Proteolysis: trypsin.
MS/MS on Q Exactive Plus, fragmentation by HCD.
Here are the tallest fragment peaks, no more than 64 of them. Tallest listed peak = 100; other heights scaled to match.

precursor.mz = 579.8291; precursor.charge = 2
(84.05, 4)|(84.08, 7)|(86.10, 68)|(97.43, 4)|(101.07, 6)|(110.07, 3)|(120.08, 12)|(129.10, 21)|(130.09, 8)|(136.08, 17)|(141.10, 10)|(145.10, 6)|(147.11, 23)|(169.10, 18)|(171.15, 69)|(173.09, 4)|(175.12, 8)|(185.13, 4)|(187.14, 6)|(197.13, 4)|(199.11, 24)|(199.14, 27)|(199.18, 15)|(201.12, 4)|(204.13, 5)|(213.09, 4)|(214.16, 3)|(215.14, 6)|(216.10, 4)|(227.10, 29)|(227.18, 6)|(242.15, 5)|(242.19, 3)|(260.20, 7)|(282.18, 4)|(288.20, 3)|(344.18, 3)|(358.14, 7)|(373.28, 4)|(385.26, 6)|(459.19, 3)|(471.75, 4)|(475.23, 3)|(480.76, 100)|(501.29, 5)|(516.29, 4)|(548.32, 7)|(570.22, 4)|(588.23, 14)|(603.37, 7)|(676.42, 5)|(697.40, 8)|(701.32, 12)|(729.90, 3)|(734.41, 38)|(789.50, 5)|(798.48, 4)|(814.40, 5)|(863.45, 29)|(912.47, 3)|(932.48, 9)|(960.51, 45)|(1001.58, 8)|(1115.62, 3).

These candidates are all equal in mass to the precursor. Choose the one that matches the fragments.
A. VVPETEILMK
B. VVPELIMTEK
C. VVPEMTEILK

Option C: VVPEMTEILK. b and y ions matched to peaks: 6 for A, 6 for B and 9 for C.

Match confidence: very strong, 99%
Peaks accounted for: 147.11 y1+, 260.20 y2+, 373.28 y3+, 603.37 y5+, 734.41 y6+, 863.45 y7+, 960.51 y8+, 480.76 y8++, 199.14 b2+, 129.10 y1-H2O+, 130.09 y1-NH3+, 242.19 y2-H2O+, 471.75 y8-H2O++, 171.15 a2+, 197.13 internal VP, 199.11 internal PE-CO, 199.18 internal IL-CO, 227.10 internal PE, 227.18 internal IL, 344.18 internal TEI, 358.14 internal PEM, 459.19 internal PEMT, 475.23 internal MTEI, 588.23 internal PEMTE, 701.32 internal PEMTEI, 84.05 imm. E-H2O, 84.08 imm. K-NH3, 86.10 imm. L/I